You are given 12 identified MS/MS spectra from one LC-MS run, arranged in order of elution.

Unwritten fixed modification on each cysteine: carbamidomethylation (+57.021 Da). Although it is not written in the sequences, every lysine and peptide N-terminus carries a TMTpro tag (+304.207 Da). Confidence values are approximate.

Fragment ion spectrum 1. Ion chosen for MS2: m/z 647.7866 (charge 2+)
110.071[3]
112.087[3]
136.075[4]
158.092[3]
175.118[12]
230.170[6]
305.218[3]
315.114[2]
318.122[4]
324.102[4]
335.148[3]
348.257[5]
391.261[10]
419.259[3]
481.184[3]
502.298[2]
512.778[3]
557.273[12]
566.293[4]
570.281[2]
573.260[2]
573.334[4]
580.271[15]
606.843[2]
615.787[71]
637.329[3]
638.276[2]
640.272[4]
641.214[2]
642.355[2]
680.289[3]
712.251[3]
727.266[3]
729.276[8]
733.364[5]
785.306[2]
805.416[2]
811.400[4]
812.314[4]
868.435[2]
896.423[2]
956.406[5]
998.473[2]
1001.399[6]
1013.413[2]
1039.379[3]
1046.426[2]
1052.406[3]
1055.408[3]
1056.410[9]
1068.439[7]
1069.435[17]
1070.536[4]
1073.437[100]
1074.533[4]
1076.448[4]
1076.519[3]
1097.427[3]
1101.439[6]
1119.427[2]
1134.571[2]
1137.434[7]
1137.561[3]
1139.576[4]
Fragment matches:
y1: 175.118
y2: 335.148
y5: 729.276
b1: 419.259
b2: 566.293
b3: 637.329
y1-NH3: 158.092
y2-NH3: 318.122
y3-NH3: 481.184
y4-NH3: 641.214
y5-NH3: 712.251
y6-CH4SO: 812.314
b3-CH4SO: 573.334
b4-CH4SO: 733.364
b5-CH4SO: 896.423
a1: 391.261
precursor-CH4SO++: 615.787
R-NH3 immonium: 112.087
Y immonium: 136.075
Call: NM(+15.99)ACYCR, 90%
Molecular formula: C45[13C]7H84N14[15N]2O16S3
Error: -0.2 ppm
Bond coverage: 5 of 6
Precursor neutral mass: 1293.559 Da

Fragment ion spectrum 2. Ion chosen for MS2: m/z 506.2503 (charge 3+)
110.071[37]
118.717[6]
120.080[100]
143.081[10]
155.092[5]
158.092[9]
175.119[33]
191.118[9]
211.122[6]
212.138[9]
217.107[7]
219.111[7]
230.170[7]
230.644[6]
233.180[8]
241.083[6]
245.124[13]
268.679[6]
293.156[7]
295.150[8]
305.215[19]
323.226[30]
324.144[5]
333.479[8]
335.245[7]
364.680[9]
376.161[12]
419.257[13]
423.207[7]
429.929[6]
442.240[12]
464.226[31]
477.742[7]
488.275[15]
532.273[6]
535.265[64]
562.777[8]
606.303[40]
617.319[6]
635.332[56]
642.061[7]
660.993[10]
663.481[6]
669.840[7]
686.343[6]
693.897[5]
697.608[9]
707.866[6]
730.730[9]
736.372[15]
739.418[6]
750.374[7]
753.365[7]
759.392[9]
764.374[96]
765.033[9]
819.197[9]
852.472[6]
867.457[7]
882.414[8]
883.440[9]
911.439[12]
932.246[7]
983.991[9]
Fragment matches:
y1: 175.119
y4: 464.226
y5: 535.265
y6: 606.303
y7: 753.365
y8: 882.414
b1: 419.257
b3: 635.332
b4: 764.374
b5: 911.439
y1-NH3: 158.092
y2-NH3: 245.124
y3-NH3: 376.161
b2-H2O: 488.275
b3-H2O: 617.319
int(AA): 143.081
int(FA-CO): 191.118
int(FA): 219.111
F immonium: 120.080
intact tag: 305.215
Call: NSEEFAAAMSR, 99%
Molecular formula: C57[13C]7H102N16[15N]2O22S
Error: -1.4 ppm
Bond coverage: 7 of 10
Precursor neutral mass: 1515.729 Da

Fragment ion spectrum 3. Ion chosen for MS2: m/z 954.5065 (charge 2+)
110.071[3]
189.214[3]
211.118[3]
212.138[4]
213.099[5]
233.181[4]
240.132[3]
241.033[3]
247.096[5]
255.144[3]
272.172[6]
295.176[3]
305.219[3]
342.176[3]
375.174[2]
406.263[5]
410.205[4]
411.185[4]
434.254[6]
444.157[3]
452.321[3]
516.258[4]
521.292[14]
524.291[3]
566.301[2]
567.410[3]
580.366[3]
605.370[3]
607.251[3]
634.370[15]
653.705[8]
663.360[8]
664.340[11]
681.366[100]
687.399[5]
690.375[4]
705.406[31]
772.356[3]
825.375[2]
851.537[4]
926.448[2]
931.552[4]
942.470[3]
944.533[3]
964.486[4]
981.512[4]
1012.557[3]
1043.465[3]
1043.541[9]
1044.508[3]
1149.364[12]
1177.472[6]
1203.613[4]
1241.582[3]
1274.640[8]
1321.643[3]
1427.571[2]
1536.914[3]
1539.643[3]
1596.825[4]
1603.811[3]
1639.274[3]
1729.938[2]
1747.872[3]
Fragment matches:
y2: 272.172
y7: 681.366
y10: 964.486
y13: 1203.613
y14: 1274.640
b1: 434.254
b2: 521.292
b3: 634.370
b4: 705.406
b7: 944.533
y2-NH3: 255.144
y3-NH3: 342.176
y6-H2O: 566.301
y7-H2O: 663.360
y7-NH3: 664.340
b4-H2O: 687.399
a1: 406.263
int(APA): 240.132
Call: ESLAPAAPADPGPASPR, 90%
Molecular formula: C77[13C]7H135N21[15N]2O27
Error: -4.7 ppm
Bond coverage: 7 of 16
Precursor neutral mass: 1906.998 Da

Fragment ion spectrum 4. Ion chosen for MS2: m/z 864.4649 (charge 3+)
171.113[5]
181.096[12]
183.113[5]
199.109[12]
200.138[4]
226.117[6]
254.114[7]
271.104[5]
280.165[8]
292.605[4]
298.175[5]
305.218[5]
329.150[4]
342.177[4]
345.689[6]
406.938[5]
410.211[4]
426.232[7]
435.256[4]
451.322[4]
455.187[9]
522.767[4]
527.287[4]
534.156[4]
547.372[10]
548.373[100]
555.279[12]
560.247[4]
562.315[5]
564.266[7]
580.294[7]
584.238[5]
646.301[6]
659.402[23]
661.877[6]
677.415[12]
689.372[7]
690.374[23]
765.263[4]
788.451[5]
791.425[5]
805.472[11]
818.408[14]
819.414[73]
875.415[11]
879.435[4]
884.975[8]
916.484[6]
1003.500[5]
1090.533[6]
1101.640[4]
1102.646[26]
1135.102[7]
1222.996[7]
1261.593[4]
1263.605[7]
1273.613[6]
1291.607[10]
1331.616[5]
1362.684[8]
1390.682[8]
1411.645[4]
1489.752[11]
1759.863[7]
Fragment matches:
y1: 451.322
y2: 548.373
y3: 677.415
y4: 805.472
y7: 1102.646
b2: 562.315
b3: 690.374
b4: 819.414
b6: 1003.500
b7: 1090.533
b10: 1291.607
b11: 1390.682
b12: 1489.752
y3-H2O: 659.402
y4-NH3: 788.451
a4: 791.425
a10: 1263.605
a11: 1362.684
int(PT-CO): 171.113
int(PT-H2O): 181.096
int(PT): 199.109
int(VPT-H2O): 280.165
int(VPT): 298.175
int(PTVQ): 426.232
int(PTVQE): 555.279
Call: EQQEPSSGGSVVPTVQEPK, 99%
Molecular formula: C99[13C]14H185N25[15N]4O39
Error: -0.3 ppm
Bond coverage: 12 of 18
Precursor neutral mass: 2590.373 Da

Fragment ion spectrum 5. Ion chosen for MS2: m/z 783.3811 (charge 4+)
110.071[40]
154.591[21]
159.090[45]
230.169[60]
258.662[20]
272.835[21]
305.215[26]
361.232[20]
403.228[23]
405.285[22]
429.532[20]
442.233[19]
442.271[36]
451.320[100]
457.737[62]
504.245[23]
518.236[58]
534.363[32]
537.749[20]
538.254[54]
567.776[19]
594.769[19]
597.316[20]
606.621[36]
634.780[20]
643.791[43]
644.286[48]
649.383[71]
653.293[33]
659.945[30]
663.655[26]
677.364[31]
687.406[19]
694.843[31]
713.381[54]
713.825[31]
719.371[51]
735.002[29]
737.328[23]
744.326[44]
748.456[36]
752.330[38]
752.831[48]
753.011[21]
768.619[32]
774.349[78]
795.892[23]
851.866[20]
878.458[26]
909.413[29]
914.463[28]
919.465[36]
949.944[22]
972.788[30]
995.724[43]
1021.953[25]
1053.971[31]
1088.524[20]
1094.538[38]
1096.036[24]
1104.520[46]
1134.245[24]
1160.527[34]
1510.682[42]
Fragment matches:
y1: 451.320
y3: 713.381
b1: 442.271
b5: 914.463
b5++: 457.737
b6++: 537.749
b10++: 774.349
b13++: 909.413
y3-CH4SO: 649.383
y4-CH4SO: 748.456
b8-H2O++: 643.791
b8-NH3++: 644.286
b9-NH3++: 737.328
H immonium: 110.071
W immonium: 159.090
intact tag: 305.215
Call: HTQENCETWGVNGETGTLVDM(+15.99)K, 90%
Molecular formula: C119[13C]14H210N32[15N]4O46S2
Error: -1.3 ppm
Bond coverage: 7 of 21
Precursor neutral mass: 3129.495 Da

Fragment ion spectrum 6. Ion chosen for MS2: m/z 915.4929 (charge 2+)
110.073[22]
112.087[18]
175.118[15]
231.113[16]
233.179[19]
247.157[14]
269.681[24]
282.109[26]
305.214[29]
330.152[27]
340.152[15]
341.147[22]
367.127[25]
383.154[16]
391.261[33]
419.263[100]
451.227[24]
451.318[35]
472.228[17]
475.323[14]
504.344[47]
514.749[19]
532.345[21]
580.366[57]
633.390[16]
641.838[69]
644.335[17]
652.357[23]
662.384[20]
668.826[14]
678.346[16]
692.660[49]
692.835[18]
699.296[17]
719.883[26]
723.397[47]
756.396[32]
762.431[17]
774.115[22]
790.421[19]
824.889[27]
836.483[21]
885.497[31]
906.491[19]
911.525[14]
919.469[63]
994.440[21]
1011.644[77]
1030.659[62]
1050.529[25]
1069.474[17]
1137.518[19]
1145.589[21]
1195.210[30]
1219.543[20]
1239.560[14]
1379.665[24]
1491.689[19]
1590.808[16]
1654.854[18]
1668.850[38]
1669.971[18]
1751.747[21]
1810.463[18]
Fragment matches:
y1: 451.318
y2: 580.366
y5: 911.525
b1: 419.263
b2: 532.345
b4: 790.421
b5: 919.469
b6: 1050.529
b9: 1379.665
a1: 391.261
a2: 504.344
a3: 633.390
precursor-H2O++: 906.491
intact tag: 305.214
Call: NLEEEMSLEK, 99%
Molecular formula: C66[13C]14H134N14[15N]4O27S
Error: -1.4 ppm
Bond coverage: 7 of 9
Precursor neutral mass: 1828.971 Da

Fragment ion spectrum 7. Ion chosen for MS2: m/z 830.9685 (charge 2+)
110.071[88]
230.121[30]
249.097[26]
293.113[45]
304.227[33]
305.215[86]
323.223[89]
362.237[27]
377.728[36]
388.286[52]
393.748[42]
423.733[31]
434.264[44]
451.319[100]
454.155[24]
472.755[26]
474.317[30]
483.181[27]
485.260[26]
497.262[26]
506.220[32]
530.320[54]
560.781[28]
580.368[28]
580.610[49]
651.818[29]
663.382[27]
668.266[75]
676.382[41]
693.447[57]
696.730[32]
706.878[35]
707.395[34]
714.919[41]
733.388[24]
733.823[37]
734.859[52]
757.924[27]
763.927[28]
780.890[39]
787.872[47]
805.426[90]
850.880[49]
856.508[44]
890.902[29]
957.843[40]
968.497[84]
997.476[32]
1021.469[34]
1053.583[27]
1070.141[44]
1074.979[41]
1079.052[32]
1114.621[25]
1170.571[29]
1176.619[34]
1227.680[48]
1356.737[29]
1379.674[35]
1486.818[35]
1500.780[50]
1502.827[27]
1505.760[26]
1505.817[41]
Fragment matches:
y1: 451.319
y2: 580.368
y3: 693.447
y4: 856.508
y7: 1227.680
b1: 434.264
b3: 676.382
b4: 805.426
b5: 968.497
intact tag: 305.215
Call: ELEEYLEK, 99%
Molecular formula: C63[13C]14H123N11[15N]4O24
Error: +0.5 ppm
Bond coverage: 6 of 7
Precursor neutral mass: 1659.922 Da

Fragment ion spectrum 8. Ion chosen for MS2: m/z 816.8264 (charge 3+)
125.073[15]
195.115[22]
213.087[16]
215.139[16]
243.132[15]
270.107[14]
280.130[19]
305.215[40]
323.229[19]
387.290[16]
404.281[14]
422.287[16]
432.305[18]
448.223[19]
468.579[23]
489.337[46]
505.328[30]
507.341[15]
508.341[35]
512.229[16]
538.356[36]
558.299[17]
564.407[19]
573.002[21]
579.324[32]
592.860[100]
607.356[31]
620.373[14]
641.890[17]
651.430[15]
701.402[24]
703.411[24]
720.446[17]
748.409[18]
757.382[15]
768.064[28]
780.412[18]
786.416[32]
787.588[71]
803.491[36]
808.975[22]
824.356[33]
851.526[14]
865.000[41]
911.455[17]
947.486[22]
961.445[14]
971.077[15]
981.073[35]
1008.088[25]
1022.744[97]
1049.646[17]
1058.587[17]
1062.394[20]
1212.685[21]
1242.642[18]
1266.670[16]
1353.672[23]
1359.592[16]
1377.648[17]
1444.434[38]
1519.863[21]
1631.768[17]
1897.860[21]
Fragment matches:
y2: 508.341
b2: 489.337
b3: 620.373
b4: 780.412
b5: 1212.685
b9++: 808.975
b12++: 971.077
intact tag: 305.215
Call: ALMCKPPPLIPNGK, 90%
Molecular formula: C93[13C]21H193N21[15N]6O26S2
Error: -0.2 ppm
Bond coverage: 6 of 13
Precursor neutral mass: 2447.457 Da

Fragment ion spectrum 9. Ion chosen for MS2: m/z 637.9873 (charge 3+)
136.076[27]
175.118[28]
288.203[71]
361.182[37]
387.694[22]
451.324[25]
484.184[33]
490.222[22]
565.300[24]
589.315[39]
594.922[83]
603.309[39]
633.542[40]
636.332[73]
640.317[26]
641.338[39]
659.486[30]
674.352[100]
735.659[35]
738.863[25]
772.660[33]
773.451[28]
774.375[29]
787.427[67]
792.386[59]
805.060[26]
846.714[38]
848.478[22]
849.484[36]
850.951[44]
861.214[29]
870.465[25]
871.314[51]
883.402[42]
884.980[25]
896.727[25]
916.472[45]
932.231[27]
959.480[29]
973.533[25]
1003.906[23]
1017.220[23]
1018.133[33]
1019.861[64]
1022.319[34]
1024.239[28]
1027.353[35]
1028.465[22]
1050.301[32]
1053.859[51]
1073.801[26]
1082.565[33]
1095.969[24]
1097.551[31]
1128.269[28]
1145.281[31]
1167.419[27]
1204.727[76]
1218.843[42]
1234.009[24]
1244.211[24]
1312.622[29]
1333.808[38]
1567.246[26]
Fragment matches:
y1: 175.118
y3: 361.182
y4: 490.222
y5: 603.309
y6: 674.352
y7: 787.427
y8: 916.472
y13++: 738.863
b2: 565.300
b3: 636.332
b5: 883.402
Call: MEASCLELALEGER, 99%
Molecular formula: C73[13C]7H135N19[15N]2O28S2
Error: -0.1 ppm
Bond coverage: 11 of 13
Precursor neutral mass: 1910.940 Da

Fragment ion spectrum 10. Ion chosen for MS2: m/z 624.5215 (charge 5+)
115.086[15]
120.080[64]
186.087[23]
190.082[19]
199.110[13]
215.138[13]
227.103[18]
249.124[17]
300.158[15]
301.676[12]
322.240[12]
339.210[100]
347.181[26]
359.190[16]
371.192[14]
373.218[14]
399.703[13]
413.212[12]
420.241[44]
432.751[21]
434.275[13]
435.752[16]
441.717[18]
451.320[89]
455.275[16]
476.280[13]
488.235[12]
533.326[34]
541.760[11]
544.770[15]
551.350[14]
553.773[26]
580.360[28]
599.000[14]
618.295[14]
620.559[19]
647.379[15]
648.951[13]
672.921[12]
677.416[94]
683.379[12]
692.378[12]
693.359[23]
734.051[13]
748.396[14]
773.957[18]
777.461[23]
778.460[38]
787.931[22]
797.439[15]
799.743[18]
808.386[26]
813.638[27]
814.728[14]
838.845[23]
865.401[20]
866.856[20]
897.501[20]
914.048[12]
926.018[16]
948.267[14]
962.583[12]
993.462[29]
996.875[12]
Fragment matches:
y1: 451.320
y2: 580.360
y3: 677.416
y3++: 339.210
y4: 778.460
b1: 420.241
b2: 533.326
b3: 693.359
b4: 808.386
b5: 865.401
b6: 993.462
y11-H2O++: 748.396
int(GQ): 186.087
int(IT): 215.138
int(PE): 227.103
int(TF): 249.124
int(IGST): 359.190
int(QLE): 371.192
F immonium: 120.080
Call: DLCDGQLEGAEIGSTEITFTPEK, 90%
Molecular formula: C122[13C]14H218N28[15N]4O48S
Error: +1.2 ppm
Bond coverage: 10 of 22
Precursor neutral mass: 3117.571 Da

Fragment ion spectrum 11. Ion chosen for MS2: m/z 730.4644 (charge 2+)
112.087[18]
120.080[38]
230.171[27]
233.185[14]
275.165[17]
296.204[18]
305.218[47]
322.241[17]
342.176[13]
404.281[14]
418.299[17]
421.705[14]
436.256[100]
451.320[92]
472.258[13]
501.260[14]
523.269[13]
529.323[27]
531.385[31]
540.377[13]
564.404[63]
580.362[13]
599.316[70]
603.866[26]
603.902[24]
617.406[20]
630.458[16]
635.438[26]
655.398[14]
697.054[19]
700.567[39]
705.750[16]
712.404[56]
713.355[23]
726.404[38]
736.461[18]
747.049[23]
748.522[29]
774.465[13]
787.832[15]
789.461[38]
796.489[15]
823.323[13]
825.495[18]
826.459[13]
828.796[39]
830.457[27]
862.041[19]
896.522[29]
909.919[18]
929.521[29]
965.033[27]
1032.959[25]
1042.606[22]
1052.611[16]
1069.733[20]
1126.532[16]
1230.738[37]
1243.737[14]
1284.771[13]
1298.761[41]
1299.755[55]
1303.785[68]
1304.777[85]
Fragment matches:
y1: 451.320
y2: 564.404
y3: 635.438
y4: 748.522
b1: 436.256
b2: 599.316
b3: 712.404
b4: 825.495
b5: 896.522
Call: MYLLALK, 99%
Molecular formula: C57[13C]14H120N10[15N]4O15S
Error: +0.9 ppm
Bond coverage: 6 of 6
Precursor neutral mass: 1458.914 Da

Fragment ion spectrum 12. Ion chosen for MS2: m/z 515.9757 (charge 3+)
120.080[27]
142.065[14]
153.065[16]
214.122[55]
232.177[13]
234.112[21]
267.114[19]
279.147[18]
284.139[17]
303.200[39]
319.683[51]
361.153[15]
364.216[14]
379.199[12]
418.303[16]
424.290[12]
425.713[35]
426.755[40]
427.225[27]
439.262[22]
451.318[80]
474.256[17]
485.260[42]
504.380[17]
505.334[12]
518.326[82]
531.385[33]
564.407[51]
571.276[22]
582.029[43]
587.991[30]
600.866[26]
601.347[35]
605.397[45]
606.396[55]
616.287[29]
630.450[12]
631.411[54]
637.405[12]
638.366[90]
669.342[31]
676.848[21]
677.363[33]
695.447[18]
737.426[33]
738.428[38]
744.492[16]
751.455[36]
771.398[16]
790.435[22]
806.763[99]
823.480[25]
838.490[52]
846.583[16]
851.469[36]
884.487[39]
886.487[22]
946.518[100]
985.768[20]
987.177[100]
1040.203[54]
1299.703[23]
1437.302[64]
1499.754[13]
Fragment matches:
y1: 451.318
y2: 564.407
y3: 695.447
b2: 638.366
b3: 737.426
b4: 851.469
a1: 424.290
a4: 823.480
F immonium: 120.080
Call: FWVNMIK, 95%
Molecular formula: C62[13C]14H118N12[15N]4O15S
Error: +1.2 ppm
Bond coverage: 5 of 6
Precursor neutral mass: 1544.905 Da

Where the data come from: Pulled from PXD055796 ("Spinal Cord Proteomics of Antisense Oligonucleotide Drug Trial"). The sample comes from Homo sapiens. Recorded for this sample: run type: fraction series; material: spinal cord tissue; extract: high-pH reversed-phase peptide fraction; fraction: 54. Protease for the digest: trypsin. Spectra were acquired by HCD fragmentation; the instrument was Orbitrap Astral.